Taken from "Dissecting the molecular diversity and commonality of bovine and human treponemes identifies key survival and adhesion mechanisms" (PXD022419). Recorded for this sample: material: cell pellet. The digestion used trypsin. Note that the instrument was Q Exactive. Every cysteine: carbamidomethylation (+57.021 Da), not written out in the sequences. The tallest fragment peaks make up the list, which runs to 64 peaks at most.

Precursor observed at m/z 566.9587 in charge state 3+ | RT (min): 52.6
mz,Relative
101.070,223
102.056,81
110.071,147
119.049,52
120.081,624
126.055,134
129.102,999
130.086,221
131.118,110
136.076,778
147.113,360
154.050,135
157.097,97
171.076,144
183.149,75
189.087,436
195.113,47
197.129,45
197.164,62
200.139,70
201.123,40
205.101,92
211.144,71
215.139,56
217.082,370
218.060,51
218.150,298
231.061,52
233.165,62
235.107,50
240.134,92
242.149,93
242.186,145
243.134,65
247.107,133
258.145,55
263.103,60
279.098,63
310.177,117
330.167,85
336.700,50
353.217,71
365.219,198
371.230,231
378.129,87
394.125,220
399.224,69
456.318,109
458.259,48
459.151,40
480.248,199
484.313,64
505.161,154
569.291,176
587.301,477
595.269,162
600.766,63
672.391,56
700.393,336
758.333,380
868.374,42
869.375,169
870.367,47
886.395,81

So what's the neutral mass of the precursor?
Neutral mass = 3 × (m/z − 1.00728) = 1697.854 Da.

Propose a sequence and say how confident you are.
- SEIKEIIQYDDFAK (firm)

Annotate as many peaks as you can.
ion	m/z
y1-H2O	129.102
immonium Y	136.076
immonium F	120.081
b5	587.301
a2	189.087
y6	758.333
b2	217.082
y1	147.113
b6	700.393
y2	218.150
internal EIK	371.230
immonium Q	101.070
y1-NH3	130.086
internal YDD	394.125
y4	480.248
y3	365.219
b5-H2O	569.291
y7-NH3	869.375
y5	595.269
internal IK	242.186
internal IQ	242.149
internal KE-H2O	240.134
internal DDF	378.129
b3	330.167
immonium E	102.056
y7	886.395
internal EIK-H2O	353.217
y2-H2O	200.139
internal EI	243.134
internal IKEI	484.313
internal YD	279.098
internal DF	263.103
a6	672.391
internal EI-CO	215.139
internal KE	258.145
internal DD	231.061
internal DF-CO	235.107
b4	458.259
y7-H2O	868.374
y2-NH3	201.123

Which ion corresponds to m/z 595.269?
m/z 595.269 is due to y5, that is, the last 5 residues (DDFAK), charge 1+.

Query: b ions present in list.
b2, b3, b4, b5 and b6.